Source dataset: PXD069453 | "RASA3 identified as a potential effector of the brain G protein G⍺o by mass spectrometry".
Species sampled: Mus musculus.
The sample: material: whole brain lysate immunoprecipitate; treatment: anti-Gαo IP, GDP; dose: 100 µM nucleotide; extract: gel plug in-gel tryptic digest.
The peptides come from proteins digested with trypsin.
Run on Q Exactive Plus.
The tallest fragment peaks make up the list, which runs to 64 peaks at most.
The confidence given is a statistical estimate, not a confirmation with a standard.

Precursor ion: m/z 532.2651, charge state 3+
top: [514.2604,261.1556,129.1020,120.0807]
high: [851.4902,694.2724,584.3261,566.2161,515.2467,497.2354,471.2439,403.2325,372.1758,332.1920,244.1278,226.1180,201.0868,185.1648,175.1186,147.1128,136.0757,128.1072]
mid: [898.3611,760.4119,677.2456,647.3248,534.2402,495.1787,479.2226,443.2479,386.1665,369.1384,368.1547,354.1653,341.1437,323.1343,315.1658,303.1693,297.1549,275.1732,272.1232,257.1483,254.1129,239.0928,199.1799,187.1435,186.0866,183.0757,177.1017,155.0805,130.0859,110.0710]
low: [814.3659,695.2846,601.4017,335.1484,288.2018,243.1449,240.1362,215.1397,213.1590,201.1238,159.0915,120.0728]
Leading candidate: (+42.01)-ITDVIIGFQAC(+57.02)C(+57.02)R
Match probability: 90%
Chemical formula: C68H111N19O21S2
Calculated mass: 1593.7643 Da
Precursor mass error: +5.7 ppm
Matched intensity: 32%
Cleavages seen: 10 of 12
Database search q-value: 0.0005
Organism: Mus musculus
Precursor neutral mass: 1593.773 Da
Residues the ladder does not order: I1-T2, G7-F8
Ions assigned: 175.1186 = y1, 335.1484 = y2, 495.1787 = y3, 566.2161 = y4, 694.2724 = y5, 898.3611 = y7, 257.1483 = b2, 372.1758 = b3, 471.2439 = b4, 584.3261 = b5, 677.2456 = y5-NH3, 354.1653 = b3-H2O, 128.1072 = a1, 443.2479 = a4, 120.0807 = immonium F